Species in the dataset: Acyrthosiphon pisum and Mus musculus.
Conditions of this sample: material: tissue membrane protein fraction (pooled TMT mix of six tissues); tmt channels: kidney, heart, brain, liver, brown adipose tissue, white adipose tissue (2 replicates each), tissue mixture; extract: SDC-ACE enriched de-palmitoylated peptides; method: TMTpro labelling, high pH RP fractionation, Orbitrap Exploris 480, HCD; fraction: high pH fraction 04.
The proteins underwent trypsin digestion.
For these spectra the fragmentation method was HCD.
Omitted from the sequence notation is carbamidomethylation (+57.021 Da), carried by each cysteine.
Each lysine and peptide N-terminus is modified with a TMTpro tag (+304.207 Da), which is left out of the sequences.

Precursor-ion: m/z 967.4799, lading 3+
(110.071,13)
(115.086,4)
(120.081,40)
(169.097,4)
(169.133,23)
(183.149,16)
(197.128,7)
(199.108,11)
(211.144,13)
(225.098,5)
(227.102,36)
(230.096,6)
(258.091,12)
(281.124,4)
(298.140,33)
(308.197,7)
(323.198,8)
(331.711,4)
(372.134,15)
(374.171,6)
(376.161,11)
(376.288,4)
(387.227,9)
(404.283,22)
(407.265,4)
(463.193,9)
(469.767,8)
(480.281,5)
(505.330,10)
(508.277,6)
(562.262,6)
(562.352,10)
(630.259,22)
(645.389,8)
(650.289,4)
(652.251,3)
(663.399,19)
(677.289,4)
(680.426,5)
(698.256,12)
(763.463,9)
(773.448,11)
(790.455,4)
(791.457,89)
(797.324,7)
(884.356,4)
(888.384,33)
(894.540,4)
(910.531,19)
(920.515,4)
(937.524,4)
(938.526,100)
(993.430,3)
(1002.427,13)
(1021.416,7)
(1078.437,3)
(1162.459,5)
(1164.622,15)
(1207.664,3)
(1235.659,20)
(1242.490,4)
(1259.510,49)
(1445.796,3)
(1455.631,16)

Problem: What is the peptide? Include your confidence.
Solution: VTGTQFPEAPLPVPCNPNDVSHGY
ID confidence: firm

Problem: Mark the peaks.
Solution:
H immonium 110.07
F immonium 120.08
int(AP) 169.10
int(PV-CO) 169.13
int(PL-CO) 183.15
int(PV) 197.13
int(PE-CO) 199.11
int(PL) 211.14
int(SH) 225.10
int(PE) 227.10
int(PC-CO) 230.10
int(PC) 258.09
int(PEA) 298.14
int(PLP) 308.20
int(PCN) 372.13
int(FPE) 374.17
y3 376.16
a1 376.29
b1 404.28
int(PLPV) 407.27
y4 463.19
b2 505.33
int(PEAPL) 508.28
y5 562.26
b3 562.35
y11++ 630.26
b4-H2O 645.39
int(PNDVSH) 650.29
b4 663.40
y6 677.29
int(PCNPND) 698.26
a5 763.46
b5-H2O 773.45
b5 791.46
y8 888.38
a6 910.53
b6-H2O 920.52
b6 938.53
y9 1002.43
y10 1162.46
b8 1164.62
a9 1207.66
b9 1235.66
y11-NH3 1242.49
y11 1259.51
b11 1445.80
y13 1455.63

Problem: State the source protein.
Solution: Bifunctional epoxide hydrolase 2 (Ephx2, P34914, Mus musculus), residues 216 to 239.

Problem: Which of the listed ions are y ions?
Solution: y3, y4, y5, y6, y8, y9, y10, y11 and y13.

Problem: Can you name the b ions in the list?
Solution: b1, b2, b3, b4, b5, b6, b8, b9 and b11.

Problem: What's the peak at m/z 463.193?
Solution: Ion y4 is the peak at m/z 463.193: the last 4 residues (SHGY), charge 1+.